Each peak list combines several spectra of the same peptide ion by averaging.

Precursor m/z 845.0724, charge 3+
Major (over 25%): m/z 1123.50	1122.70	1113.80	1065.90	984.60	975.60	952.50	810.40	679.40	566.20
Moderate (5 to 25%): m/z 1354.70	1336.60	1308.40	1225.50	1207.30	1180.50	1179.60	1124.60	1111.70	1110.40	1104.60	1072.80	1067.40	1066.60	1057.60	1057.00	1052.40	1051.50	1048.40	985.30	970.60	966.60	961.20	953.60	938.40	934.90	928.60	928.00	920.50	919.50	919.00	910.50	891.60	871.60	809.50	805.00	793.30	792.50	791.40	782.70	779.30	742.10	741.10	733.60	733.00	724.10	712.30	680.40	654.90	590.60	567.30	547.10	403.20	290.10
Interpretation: VWDSHVVDLQEDGTC[Carbamidomethyl]LLYIDR (confidence 99%)
Modifications: carbamidomethylation on C15
Formula: C111H169N29O37S
Theoretical neutral mass: 2532.1955 Da
Matched intensity: 67%
Protein match: 3-isopropylmalate dehydratase (leu2, O14289)
Order not shown by the fragments: V1-D8
Ion assignments: y2 (290.10), y3 (403.20), y4 (566.20), y4 iso1 (567.30), b10(2+) (590.60), b11(2+) (654.90), y5 (679.40), y5 iso1 (680.40), b12(2+) (712.30), y12-H2O(2+) (733.00), b13(2+) (741.10), y12(2+) (742.10), b14(2+) (791.40), y6 (792.50), b15(2+) (871.60), b16-H2O(2+) (919.00), b16(2+) (928.00), b8 (938.40), y7 (952.50), y7 iso1 (953.60), b17-H2O(2+) (975.60), b17(2+) (984.60), b9 (1051.50), b9 iso1 (1052.40), b18-H2O(2+) (1057.00), b18(2+) (1065.90), b19(2+) (1122.70), b10 (1179.60), b20(2+) (1180.50), y10 (1225.50), y11-H2O (1336.60), y11 (1354.70)

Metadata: Material from Schizosaccharomyces pombe was analysed. Precursors were fragmented using CID. Low-resolution MS/MS; allow 0.5 m/z on fragment masses.